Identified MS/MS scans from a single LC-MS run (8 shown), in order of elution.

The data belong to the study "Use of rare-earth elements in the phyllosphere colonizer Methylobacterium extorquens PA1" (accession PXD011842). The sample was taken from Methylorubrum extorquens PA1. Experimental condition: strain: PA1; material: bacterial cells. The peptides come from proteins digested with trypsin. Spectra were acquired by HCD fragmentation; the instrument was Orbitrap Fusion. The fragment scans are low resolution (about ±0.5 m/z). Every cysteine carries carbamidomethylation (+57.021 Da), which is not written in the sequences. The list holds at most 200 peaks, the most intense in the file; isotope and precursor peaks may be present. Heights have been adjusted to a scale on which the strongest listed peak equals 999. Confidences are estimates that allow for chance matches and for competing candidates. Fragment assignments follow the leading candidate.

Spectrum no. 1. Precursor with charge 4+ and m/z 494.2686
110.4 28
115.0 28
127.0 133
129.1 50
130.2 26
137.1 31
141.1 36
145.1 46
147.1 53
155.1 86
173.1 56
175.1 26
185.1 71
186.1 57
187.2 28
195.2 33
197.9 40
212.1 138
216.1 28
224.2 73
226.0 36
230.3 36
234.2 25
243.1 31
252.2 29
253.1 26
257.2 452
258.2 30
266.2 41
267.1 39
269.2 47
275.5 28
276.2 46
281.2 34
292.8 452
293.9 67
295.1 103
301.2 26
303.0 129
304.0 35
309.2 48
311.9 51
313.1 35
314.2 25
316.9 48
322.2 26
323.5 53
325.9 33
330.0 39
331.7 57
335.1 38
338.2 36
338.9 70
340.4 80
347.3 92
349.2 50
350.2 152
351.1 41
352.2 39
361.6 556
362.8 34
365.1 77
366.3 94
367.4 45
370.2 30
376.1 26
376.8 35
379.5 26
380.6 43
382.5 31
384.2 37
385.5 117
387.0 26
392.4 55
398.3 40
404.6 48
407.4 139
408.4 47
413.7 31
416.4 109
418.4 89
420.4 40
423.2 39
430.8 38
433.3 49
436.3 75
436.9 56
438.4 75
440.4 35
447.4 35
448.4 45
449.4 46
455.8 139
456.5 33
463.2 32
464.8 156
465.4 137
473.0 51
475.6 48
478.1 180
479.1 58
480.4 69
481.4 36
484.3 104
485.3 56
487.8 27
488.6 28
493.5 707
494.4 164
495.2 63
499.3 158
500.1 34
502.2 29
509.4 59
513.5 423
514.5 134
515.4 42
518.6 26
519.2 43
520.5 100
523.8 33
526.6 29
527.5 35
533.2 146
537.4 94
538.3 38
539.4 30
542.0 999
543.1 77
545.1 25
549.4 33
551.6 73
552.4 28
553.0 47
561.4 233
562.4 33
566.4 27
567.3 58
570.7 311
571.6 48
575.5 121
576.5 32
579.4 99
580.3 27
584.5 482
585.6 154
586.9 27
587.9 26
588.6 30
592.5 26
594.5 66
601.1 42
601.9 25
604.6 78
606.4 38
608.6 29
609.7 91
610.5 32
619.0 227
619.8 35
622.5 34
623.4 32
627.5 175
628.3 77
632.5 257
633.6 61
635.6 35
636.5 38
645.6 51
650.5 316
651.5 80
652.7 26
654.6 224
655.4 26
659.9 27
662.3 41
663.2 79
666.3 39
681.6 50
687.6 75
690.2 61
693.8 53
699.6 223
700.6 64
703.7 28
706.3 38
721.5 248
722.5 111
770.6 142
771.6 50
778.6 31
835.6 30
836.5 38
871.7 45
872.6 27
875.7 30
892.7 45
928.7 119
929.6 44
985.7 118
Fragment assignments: y3 +LRK 416.4; y4 +P 513.5; y4++ 257.2; y5 +A 584.5; y5++ 292.8; y6 +D 699.6; y7 +A 770.6; y9 +GT 928.7; y10 +G 985.7; y11++ +P 542.0; y12++ +G 570.7; y13++ +N 627.5; b3 +LVH 350.2; b4 +G 407.4; b6 +AT 579.4; b7 +A 650.5; b8 +A 721.5; b9 +N 835.6; b9++ 418.4; b10 +G 892.7; b7-H2O 632.5; b8++ or y11+++ 361.6; b6-H2O or y12-H2O++ 561.4; b3 iso1 351.1; b4 iso1 408.4; y4 iso1 514.5; b6 iso1 580.3; y5 iso1 585.6; b7-H2O iso1 633.6; b7 iso1 651.5; y6 iso1 700.6; b8 iso1 722.5; y7 iso1 771.6; y9 iso1 929.6
Shortlist:
1. LVHGATAANGPGGTADAPLRK [0.99]
Formula: C84H140N28O27
Intensity explained: 42%
Source protein: Leucine--tRNA ligase (leuS, A0A2N9AUK5)
Residues: 701-721
Residues the ladder does not order: L1-H3, A5-T6, G13-T14, L19-K21

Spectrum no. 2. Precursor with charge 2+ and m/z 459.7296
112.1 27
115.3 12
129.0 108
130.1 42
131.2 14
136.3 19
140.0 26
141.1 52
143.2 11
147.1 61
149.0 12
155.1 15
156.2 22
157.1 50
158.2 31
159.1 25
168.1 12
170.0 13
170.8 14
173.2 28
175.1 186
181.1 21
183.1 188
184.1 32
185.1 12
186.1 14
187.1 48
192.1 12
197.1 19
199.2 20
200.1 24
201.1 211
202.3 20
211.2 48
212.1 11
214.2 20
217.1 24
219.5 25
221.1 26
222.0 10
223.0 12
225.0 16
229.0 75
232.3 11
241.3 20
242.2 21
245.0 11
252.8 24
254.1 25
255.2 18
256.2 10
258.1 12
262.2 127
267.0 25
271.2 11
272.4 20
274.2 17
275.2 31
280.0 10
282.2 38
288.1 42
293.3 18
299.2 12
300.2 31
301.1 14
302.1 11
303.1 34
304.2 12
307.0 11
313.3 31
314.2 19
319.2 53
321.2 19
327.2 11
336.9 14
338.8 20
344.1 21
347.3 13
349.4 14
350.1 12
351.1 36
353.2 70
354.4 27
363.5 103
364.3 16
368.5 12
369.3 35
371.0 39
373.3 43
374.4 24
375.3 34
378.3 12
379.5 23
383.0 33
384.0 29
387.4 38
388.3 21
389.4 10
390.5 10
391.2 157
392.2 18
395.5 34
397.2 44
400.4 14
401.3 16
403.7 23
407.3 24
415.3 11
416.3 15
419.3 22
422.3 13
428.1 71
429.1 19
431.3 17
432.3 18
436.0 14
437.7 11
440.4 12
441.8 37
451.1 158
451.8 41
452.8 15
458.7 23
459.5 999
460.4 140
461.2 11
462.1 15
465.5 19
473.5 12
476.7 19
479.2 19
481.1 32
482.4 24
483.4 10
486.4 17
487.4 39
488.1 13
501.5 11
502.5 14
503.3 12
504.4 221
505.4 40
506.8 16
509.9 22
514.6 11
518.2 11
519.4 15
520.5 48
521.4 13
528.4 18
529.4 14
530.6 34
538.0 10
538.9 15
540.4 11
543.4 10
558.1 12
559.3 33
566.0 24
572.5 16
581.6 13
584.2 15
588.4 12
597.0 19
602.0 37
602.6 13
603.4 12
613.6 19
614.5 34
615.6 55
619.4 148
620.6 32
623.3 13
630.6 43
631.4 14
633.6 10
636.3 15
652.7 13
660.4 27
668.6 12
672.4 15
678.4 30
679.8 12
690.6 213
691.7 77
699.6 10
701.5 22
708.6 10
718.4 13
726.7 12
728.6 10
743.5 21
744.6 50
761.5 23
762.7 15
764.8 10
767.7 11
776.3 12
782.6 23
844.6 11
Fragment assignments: y1 +R 175.1; y2 +S 262.2; y3 +E 391.2; y4 +L 504.4; y5 +D 619.4; y6 +A 690.6; b2 +EV 229.0; b3 +A 300.2; b4 +D 415.3; b5 +L 528.4; b2-H2O 211.2; b3-H2O 282.2; b4-H2O 397.2; a2 201.1; precursor-H2O++ 451.1; y3 iso1 392.2; y4 iso1 505.4; y5 iso1 620.6; y6 iso1 691.7
Shortlist:
1. EVADLESR [0.99]
Formula: C37H63N11O16
Intensity explained: 26%
Residues the ladder does not order: E1-V2

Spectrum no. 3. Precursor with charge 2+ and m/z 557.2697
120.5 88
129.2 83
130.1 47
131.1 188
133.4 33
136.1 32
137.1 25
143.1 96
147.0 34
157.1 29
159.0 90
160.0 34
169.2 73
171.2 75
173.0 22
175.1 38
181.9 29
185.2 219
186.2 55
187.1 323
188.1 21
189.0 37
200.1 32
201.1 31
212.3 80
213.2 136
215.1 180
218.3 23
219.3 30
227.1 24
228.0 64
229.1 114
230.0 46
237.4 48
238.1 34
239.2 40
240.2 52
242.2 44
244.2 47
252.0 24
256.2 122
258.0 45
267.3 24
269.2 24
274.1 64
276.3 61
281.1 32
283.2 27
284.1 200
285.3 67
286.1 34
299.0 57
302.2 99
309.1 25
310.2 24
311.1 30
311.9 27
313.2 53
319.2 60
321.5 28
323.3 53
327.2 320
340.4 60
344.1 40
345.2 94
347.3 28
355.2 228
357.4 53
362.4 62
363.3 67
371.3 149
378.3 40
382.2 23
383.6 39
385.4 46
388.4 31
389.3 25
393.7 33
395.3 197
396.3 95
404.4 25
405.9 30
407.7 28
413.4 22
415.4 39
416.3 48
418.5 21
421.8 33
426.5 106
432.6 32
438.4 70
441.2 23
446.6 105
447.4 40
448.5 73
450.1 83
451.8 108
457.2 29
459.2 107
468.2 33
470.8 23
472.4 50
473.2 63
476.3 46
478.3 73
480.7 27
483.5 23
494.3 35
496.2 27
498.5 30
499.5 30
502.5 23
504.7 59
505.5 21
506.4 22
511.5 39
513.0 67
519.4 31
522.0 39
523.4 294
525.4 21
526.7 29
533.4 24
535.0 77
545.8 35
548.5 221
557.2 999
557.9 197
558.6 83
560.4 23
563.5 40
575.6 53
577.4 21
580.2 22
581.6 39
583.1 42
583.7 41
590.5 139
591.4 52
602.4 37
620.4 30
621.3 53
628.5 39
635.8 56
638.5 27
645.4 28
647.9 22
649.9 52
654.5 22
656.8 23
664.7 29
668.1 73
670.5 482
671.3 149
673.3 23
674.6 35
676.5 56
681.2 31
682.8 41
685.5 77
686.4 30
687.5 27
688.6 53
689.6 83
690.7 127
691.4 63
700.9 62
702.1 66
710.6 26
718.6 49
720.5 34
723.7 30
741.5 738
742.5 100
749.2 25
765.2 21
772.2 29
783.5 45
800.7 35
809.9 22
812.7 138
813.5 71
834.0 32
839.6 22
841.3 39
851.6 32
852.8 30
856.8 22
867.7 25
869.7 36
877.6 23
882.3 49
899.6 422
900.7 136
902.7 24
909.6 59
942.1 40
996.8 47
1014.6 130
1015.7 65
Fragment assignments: y3 +GYR 395.3; y4 +Q 523.4; y5 +F 670.5; y6 +A 741.5; y6++ 371.3; y7 +A 812.7; y8 +S 899.6; y9 +D 1014.6; b3 +VDS 302.2; b4-H2O 355.2; a2 187.1; precursor-H2O++ 548.5; Imm-Y 136.1; y5 iso1 671.3; y6 iso1 742.5; y7 iso1 813.5; y8 iso1 900.7; y9 iso1 1015.7
Shortlist:
1. VDSAAFQGYR [0.99]
Formula: C49H72N14O16
Intensity explained: 28%
Source protein: Biotin carboxylase (accC, A0A1S1P342)
Residues: 366-375
Residues the ladder does not order: G8-R10

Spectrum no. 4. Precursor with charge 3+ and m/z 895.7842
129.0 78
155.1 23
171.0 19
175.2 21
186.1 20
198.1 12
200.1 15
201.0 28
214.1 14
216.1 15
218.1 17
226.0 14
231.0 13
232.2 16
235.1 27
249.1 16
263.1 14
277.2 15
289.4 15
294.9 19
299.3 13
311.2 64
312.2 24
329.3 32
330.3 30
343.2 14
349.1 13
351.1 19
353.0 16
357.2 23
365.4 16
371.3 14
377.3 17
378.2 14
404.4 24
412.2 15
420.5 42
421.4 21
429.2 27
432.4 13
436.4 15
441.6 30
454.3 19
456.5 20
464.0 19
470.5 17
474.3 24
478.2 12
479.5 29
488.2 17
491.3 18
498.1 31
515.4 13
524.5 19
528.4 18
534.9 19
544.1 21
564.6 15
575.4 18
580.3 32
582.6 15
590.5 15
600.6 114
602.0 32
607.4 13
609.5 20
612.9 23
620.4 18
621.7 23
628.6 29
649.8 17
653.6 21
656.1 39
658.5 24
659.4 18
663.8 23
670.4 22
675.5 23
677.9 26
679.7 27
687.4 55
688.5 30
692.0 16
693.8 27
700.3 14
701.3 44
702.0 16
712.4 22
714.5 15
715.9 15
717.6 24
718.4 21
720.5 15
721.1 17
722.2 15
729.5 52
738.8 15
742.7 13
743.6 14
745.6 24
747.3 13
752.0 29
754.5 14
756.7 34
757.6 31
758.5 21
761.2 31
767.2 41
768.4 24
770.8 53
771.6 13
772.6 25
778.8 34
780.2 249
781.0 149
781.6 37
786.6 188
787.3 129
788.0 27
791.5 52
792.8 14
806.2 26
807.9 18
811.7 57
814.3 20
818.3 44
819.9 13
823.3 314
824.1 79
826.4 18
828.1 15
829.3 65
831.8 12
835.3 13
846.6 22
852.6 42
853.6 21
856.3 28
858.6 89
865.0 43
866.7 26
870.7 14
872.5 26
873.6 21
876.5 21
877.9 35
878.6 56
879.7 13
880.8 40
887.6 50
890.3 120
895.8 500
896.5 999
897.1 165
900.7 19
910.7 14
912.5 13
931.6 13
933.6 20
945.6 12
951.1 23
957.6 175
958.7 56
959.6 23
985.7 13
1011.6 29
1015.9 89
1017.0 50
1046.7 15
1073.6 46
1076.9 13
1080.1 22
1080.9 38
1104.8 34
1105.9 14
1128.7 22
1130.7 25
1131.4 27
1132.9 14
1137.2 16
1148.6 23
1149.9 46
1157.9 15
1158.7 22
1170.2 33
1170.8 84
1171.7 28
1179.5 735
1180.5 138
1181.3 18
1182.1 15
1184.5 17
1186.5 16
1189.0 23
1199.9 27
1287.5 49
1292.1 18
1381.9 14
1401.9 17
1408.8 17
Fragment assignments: y2 +GR 232.2; y9 957.6; y12++ +GGK 600.6; y19++ 1015.9; y22++ +PTE 1179.5; y22+++ 786.6; y23+++ +Q 829.3; y23-H2O+++ 823.3; b3-H2O 311.2
Shortlist:
1. ISQPTENCTVKLDGGKPMPLSAEGR [0.99]
Formula: C112H189N33O39S2
Intensity explained: 20%
Residues the ladder does not order: I1-S2, P4-E6, N7-D13, G14-K16, P17-E23, G24-R25

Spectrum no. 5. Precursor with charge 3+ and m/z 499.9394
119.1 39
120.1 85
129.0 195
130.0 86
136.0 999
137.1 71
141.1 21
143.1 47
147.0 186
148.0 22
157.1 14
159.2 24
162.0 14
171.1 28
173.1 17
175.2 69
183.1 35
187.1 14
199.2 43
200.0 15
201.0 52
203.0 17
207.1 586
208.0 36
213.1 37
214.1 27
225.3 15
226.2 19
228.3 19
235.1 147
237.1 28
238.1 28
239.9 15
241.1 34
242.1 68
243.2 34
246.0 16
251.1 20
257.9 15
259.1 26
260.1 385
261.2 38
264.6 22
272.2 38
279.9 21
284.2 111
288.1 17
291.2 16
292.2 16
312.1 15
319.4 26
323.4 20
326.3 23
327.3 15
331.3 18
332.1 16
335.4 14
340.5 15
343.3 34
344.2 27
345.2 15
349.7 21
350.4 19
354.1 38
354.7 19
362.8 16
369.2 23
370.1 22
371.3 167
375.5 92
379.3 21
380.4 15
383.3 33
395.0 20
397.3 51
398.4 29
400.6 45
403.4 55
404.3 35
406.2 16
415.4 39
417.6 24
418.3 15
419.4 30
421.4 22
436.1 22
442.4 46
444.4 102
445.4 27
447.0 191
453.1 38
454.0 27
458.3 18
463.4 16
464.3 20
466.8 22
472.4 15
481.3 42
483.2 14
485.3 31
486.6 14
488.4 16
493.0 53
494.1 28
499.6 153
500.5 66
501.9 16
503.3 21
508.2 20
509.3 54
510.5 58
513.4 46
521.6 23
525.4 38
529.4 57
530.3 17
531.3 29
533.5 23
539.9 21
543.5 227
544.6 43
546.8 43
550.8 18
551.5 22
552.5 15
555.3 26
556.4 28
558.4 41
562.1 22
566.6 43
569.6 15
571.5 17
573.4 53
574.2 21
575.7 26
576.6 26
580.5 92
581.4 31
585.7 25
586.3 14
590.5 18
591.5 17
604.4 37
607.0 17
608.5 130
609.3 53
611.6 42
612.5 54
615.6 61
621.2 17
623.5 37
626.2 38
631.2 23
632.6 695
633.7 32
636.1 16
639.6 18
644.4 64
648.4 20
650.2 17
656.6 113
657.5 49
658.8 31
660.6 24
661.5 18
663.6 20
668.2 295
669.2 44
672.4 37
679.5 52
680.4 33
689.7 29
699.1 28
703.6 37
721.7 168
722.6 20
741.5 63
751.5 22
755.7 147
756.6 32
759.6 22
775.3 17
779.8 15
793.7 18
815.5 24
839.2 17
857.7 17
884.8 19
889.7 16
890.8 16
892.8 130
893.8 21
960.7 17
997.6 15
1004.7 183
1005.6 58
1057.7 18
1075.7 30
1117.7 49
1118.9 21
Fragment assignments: y2 +LK 260.1; y3 +D 375.5; y5 +PA 543.5; y6 +L 656.6; y7 +V 755.7; y8 +H 892.8; y8++ 447.0; y13++ 632.6; y14++ +A 668.2; b2 +YA 235.1; a2 207.1; b3++ or y1 147.0; Imm-Y 136.0; y5 iso1 544.6; y6 iso1 657.5; y7 iso1 756.6; y8 iso1 893.8
Shortlist:
1. YAGGGSIHVLPADLK [0.99]
Formula: C68H108N18O20
Intensity explained: 41%
Source protein: D-alanine--D-alanine ligase (ddl, A9VWV8)
Residues: 210-224
Residues the ladder does not order: G3-I7, P11-A12, L14-K15

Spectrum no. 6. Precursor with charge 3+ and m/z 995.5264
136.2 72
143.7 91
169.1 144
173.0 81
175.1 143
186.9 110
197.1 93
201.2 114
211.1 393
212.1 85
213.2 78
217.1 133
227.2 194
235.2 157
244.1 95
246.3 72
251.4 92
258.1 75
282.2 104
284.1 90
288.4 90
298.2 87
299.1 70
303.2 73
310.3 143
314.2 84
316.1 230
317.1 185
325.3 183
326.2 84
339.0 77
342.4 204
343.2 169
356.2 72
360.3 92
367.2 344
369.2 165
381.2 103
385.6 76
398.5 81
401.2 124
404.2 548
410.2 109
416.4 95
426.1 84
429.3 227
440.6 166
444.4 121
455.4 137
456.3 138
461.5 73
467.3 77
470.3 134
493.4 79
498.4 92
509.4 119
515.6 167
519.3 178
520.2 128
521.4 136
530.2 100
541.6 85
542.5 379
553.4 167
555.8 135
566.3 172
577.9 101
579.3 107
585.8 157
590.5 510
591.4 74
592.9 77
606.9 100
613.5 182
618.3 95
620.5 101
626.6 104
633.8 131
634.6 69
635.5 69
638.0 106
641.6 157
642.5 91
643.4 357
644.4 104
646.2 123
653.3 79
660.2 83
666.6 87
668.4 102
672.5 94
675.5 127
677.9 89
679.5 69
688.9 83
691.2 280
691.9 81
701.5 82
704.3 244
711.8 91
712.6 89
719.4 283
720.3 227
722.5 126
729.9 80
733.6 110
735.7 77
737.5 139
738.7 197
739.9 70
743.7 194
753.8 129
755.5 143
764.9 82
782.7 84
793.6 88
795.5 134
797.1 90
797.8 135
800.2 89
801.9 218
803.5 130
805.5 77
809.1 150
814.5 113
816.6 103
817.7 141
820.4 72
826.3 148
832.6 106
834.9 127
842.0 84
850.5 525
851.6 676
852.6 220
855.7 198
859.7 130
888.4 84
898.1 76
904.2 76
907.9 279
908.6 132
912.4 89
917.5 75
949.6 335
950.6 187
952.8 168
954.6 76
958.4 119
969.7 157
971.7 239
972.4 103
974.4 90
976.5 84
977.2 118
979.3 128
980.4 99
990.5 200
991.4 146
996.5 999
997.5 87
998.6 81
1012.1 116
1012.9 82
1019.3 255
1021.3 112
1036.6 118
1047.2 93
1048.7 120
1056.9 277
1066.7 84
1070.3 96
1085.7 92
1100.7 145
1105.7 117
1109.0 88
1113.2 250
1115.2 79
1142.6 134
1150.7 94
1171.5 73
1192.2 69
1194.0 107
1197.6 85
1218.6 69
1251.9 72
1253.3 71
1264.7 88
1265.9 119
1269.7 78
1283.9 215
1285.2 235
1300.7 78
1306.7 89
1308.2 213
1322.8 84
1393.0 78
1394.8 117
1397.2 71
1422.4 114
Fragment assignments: y2 +QR 303.2; y3 +T 404.2; y4 +D 519.3; y5 +A 590.5; y6 +E 719.4; y7 +M 850.5; y8 +V 949.6; y9 +S 1036.6; y11 +DL 1264.7; y16++ 851.6; b3 +SDL 316.1; b4 +L 429.3; b5 +I 542.5; b7 +VN 755.5; b12 1283.9; b13++ +P 691.2; b15++ +LV 797.1; b3-H2O 298.2; y5 iso1 591.4; y8 iso1 950.6
Shortlist:
1. SDLLIVNKTDLAPLVGADLSVMEADTQR [0.98]
Formula: C128H218N34O45S
Intensity explained: 19%
Source protein: Urease accessory protein UreG 1 (ureG1, A9W6X0)
Residues: 145-172
Residues the ladder does not order: S1-L3, V6-N7, K8-A12, L14-V15, G16-A17, D18-L19, Q27-R28

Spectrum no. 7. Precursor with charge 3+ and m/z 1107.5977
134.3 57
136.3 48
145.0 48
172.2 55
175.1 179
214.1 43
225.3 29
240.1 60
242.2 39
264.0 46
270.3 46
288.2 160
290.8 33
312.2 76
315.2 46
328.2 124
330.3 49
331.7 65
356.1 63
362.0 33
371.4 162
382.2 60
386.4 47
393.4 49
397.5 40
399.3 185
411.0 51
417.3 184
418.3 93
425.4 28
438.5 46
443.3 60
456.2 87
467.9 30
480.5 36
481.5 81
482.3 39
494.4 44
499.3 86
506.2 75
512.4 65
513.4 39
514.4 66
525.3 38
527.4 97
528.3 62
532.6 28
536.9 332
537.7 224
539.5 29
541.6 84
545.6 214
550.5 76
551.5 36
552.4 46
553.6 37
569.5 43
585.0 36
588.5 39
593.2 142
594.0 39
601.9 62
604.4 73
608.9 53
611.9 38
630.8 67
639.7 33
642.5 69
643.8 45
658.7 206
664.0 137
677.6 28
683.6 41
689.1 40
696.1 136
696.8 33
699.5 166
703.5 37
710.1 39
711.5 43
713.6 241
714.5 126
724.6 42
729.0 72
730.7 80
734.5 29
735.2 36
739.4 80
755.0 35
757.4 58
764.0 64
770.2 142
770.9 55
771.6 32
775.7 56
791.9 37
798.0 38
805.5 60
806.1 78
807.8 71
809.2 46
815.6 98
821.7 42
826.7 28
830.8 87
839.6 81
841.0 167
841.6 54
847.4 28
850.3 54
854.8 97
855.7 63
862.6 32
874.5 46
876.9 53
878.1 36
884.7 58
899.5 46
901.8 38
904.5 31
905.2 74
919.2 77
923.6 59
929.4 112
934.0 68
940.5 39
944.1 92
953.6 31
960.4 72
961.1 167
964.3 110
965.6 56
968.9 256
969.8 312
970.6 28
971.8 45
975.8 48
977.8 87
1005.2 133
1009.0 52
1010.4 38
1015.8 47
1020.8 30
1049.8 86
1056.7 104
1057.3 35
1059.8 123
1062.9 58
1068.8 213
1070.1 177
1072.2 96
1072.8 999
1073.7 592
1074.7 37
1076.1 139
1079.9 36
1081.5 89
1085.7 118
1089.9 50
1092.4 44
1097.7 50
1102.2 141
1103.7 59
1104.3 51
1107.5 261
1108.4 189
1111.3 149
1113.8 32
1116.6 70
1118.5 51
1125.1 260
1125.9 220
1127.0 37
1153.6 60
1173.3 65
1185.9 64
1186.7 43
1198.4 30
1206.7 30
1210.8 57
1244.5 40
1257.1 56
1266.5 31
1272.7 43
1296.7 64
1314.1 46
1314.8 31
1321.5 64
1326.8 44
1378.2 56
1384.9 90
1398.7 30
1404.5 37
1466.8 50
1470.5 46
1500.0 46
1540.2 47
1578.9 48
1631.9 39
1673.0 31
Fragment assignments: y1 +R 175.1; y2 +I 288.2; y3 +E 417.3; y4 +Q 545.6; y5 +L 658.7; y9 1072.8; y9++ 536.9; y10 +L 1185.9; y12 +AQ 1384.9; b5 330.3; b6 +L 443.3; b14 1326.8; b14++ 664.0; b15++ +V 713.6; b16++ +L 770.2; b18++ +AA 841.0; b23++ 1068.8; b24++ +L 1125.1; y3-H2O 399.3; y4-H2O 527.4; b23-H2O++ or y31+++ 1059.8; Imm-Y 136.3; y9 iso1 1073.7
Shortlist:
1. SGAGGLPRPGYLEAVLAAGQAAQLPGPYLQEIR [0.99]
Formula: C149H238N42O44
Intensity explained: 29%
Residues the ladder does not order: S1-G5, P7-A14, G19-A21, A22-Q23, P25-Y28

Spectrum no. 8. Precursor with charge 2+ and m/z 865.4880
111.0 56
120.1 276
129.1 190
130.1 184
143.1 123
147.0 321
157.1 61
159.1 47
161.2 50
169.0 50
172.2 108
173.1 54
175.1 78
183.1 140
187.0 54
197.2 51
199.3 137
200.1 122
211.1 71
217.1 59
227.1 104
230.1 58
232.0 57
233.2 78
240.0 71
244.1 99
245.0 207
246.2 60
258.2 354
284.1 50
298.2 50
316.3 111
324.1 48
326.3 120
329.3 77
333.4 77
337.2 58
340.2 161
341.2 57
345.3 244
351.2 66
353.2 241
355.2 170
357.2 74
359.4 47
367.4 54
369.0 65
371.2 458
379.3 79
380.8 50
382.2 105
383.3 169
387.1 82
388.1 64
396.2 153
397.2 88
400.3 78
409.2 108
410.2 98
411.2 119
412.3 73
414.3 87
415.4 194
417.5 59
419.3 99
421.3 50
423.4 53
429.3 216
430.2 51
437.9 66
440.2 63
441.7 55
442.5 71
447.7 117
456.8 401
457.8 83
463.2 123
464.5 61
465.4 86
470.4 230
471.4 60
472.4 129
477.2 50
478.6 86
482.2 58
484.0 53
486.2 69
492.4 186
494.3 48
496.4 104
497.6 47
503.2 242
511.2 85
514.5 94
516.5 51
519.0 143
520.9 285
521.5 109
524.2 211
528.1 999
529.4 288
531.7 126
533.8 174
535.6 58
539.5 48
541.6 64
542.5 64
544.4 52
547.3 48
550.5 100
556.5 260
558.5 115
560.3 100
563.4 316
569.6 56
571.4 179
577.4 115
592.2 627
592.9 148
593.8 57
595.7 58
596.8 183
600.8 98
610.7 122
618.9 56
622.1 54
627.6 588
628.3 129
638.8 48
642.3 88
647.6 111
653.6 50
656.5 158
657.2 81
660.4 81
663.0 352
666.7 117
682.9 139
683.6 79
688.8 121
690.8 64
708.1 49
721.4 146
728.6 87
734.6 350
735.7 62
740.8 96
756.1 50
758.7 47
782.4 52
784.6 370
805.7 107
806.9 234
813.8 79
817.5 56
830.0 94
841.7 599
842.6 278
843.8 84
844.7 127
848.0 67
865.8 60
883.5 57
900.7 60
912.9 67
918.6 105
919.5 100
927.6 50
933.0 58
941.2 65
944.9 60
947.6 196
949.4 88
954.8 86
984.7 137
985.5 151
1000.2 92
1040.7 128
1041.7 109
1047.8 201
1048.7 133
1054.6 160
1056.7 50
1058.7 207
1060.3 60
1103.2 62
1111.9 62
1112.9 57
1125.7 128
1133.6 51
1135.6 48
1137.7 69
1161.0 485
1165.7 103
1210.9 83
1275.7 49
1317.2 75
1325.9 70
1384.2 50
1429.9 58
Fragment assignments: y1 +R 175.1; y4 +AFM 524.2; y6 +PL 734.6; y8 +IA 918.6; y9 +E 1047.8; y10 +I 1161.0; b4 400.3; y1-H2O 157.1; b4-H2O 382.2; b4-NH3 383.3; b5-NH3 440.2; a2 143.1; a5 429.3; Imm-F 120.1; y6 iso1 735.7; y9 iso1 1048.7
Shortlist:
1. GLQTGIIEIAPLAFMR [0.90]
Formula: C79H132N20O21S
Intensity explained: 11%
Residues the ladder does not order: G1-T4, G5-I6, I9-A10, P11-L12, A13-M15